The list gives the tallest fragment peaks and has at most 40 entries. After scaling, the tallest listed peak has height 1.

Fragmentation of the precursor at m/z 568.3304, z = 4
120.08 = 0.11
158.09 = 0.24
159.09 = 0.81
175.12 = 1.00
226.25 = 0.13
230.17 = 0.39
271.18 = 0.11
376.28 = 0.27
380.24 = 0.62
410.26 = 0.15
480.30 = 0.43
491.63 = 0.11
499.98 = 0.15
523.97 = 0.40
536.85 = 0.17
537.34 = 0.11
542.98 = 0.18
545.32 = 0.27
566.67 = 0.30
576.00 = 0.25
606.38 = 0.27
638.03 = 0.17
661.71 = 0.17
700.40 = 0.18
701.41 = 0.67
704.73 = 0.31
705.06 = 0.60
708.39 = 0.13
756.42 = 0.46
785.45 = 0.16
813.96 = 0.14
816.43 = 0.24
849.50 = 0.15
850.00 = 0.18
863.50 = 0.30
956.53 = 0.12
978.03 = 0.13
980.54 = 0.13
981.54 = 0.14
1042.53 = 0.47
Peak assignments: y1+ = 175.12, y4+ = 545.32, y6+ = 701.41, y7+ = 816.43, y9+ = 1042.53, y13++ = 756.42, b3++ = 380.24, b5++ = 480.30, b6++ = 536.85, b7+++ = 410.26, b10++ = 785.45, b10+++ = 523.97, b11++ = 813.96, b11+++ = 542.98, b12++ = 863.50, b12+++ = 576.00, b13++ = 956.53, b13+++ = 638.03, b14+++ = 661.71, y1-NH3+ = 158.09, y2-NH3+ = 271.18, b7-NH3++ = 606.38, immonium W = 159.09, intact tag = 230.17
Shortlist:
  [TMT6plex]-K[TMT6plex]GDLSLRPEDGVWALR (99%)
Formula: C96[13C]8H170N26[15N]2O28
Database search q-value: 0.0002

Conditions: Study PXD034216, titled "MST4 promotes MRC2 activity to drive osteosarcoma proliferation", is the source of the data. Sample species: Homo sapiens. Experimental condition: strain: SaOS-2; material: osteosarcoma cells; tmt mix: MST4 overexpression and empty vector control, three replicates each. Enzymatic digestion was performed using trypsin. Instrument and fragmentation method: Orbitrap Fusion, HCD.